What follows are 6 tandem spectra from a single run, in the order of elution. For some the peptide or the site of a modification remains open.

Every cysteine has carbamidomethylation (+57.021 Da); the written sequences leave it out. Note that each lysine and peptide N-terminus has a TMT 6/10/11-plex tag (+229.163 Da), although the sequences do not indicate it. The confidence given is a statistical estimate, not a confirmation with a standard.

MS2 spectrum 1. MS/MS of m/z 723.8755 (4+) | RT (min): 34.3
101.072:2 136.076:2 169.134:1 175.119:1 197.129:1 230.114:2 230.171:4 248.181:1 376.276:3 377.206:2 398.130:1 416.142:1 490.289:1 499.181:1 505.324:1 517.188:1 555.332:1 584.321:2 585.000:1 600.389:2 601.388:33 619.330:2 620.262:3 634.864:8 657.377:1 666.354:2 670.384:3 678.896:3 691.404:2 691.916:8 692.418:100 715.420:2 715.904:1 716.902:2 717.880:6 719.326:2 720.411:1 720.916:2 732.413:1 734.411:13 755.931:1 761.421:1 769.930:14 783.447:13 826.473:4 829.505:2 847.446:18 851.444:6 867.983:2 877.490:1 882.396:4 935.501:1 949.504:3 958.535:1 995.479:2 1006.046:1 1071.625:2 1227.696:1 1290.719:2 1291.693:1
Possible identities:
  DGVGRP[Oxidation]GLP[Oxidation]GPP[Oxidation]GPP[Oxidation]GPVIYVSNEDR	very low
Annotated peaks:
ion	m/z
immonium Y	136.076
y1	175.119
tag ion	230.171
b10++	584.321
y5	620.262
b13++	717.880
y6	719.326
b16++	851.444
y7	882.396
b18++	949.504
y8	995.479
b19++	1006.046

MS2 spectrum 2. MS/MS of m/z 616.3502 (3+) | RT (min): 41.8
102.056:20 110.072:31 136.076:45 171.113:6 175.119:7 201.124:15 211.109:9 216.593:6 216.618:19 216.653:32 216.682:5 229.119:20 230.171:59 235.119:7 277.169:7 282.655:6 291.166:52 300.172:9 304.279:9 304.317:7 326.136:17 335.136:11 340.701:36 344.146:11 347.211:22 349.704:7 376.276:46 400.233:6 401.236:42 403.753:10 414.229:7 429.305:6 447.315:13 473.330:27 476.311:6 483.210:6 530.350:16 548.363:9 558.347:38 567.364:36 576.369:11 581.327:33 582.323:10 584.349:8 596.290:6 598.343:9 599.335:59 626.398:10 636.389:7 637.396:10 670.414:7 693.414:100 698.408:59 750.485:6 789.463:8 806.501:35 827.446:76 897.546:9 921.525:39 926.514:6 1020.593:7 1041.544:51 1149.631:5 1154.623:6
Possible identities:
  GNPTVEVDLYT[Dehydrated]AK	fairly high
Modified residues: dehydration on T11 | Formula: C78[13C]8H137N17[15N]2O25
Annotated peaks:
ion	m/z
immonium E	102.056
immonium Y	136.076
internal-TV	201.124
internal-VE-H2O	211.109
internal-VE	229.119
tag ion	230.171
internal-EVD-H2O	326.136
internal-EVD	344.146
y4++	347.211
y1	376.276
b2	401.236
y5++	403.753
y2-H2O	429.305
y2	447.315
y3	530.350
b4-H2O	581.327
b4	599.335
a5	670.414
y4	693.414
b5	698.408
y5	806.501
b6	827.446
y6	921.525
b7	926.514
y7	1020.593
b8	1041.544
y8	1149.631
b9	1154.623

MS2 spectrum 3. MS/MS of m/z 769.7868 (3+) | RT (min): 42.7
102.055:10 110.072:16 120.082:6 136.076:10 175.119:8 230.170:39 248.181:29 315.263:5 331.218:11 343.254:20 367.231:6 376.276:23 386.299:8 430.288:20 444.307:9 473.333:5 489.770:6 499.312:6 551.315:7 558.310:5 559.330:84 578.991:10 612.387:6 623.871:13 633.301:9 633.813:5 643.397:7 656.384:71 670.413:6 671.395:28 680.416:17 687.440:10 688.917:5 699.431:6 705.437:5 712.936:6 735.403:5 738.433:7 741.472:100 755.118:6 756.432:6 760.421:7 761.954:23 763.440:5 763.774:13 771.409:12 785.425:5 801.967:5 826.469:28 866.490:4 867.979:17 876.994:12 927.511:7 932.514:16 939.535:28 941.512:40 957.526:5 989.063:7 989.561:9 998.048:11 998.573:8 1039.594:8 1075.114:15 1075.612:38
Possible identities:
  TVPEELVKPEELSK with a sodium ion in place of a proton (+21.982 Da); the site is not settled	fairly high
Annotated peaks:
ion	m/z
immonium E	102.055
tag ion	230.170
b1	331.218
y1	376.276
b2	430.288
b4	656.384
y4	705.437
y9++	761.954
parent-H2O+++	763.774
b5	785.425
b10++	801.967
b11++	866.490
y12++	939.535
b13-H2O++	957.526
y13++	989.063
y13++ 13C	989.561

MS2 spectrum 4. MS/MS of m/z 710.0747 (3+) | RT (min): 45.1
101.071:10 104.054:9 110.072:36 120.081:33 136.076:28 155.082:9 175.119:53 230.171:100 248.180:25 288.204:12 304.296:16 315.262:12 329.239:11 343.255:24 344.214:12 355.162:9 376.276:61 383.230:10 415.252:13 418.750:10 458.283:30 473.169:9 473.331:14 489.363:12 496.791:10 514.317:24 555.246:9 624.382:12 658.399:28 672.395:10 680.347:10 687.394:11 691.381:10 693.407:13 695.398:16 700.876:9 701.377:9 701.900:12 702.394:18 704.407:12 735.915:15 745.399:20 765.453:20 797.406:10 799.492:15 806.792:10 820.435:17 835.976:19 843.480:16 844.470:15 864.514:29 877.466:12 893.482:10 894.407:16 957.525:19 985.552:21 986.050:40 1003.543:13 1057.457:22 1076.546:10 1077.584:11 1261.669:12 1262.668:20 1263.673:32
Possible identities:
  LDVTPLTGVPEEHIK, carrying a sodium ion in place of a proton (+21.982 Da) at an undetermined site	fairly high
Annotated peaks:
ion	m/z
immonium H	110.072
tag ion	230.171
a1	315.262
b1	343.255
y1	376.276
b2	458.283
y2	489.363
b4	658.399
y10++	687.394
parent-NH3+++	704.407
y11++	735.915
b13++	820.435
y13++	835.976
y14++	893.482
y6	1003.543

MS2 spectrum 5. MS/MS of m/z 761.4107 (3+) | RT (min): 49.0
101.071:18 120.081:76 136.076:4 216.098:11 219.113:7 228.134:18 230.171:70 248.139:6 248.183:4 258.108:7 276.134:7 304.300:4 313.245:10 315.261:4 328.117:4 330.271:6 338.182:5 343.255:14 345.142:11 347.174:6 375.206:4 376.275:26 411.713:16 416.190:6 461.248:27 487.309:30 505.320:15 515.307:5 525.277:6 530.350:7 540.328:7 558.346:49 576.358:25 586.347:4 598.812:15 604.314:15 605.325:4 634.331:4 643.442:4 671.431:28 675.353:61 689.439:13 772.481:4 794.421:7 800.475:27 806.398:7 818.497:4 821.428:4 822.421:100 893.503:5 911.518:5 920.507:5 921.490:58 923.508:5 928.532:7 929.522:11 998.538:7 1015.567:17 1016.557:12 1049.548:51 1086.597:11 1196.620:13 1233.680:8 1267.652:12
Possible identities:
  STGEAFVQFASQEIAE[Dehydrated]K	low
  STGEAFVQFASQE[Dehydrated]IAEK	very low
  STGEAFVQFAS[Dehydrated]QEIAEK	very low
Annotated peaks for the leading candidate:
ion	m/z
immonium Q	101.071
immonium F	120.081
internal-SQ	216.098
internal-AF	219.113
internal-VQ	228.134
tag ion	230.171
internal-QF-CO	248.139
internal-QE	258.108
internal-QF	276.134
internal-SQE	345.142
internal-QFA	347.174
internal-FVQ	375.206
y1	376.275
y2	487.309
y3	558.346
b4	604.314
y4	671.431
b5	675.353
a6	794.421
y5	800.475
b6	822.421
b7	921.490
y6	928.532
y7-NH3	998.538
y7	1015.567
b8	1049.548
y8	1086.597
b9	1196.620
y9	1233.680
b10	1267.652

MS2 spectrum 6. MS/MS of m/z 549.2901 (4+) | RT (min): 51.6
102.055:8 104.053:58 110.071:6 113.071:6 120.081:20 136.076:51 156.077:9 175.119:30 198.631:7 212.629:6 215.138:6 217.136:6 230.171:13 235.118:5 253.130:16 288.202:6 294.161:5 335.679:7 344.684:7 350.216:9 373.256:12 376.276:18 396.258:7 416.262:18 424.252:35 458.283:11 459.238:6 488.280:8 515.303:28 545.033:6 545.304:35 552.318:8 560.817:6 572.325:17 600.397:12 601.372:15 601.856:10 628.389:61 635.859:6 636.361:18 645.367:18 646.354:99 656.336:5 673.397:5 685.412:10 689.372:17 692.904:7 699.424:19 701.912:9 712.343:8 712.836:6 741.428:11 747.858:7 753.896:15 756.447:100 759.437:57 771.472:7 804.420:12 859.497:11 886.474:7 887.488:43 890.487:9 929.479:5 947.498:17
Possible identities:
  GHYTEGAELVDAVLDVVR and a sodium ion in place of a proton (+21.982 Da), position not fixed by the fragments	fairly high
Annotated peaks:
ion	m/z
immonium E	102.055
immonium H	110.071
immonium Y	136.076
y1	175.119
b2++	212.629
tag ion	230.171
b3++	294.161
b4-H2O++	335.679
b4++	344.684
y3	373.256
a2	396.258
b2	424.252
y4	488.280
parent-NH3++++	545.033
y10++	560.817
y5	601.372
y13++	689.372
b11++	712.343
b12++	747.858
y14++	753.896
y7	771.472
y15++	804.420

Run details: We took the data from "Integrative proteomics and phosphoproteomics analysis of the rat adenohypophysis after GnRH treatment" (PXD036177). The sample was obtained from Rattus norvegicus. Sample details: material: adenohypophysis; multiplexed conditions: negative control and GnRH (gonadorelin) treated. Enzyme: trypsin. Acquired on Q Exactive HF with HCD.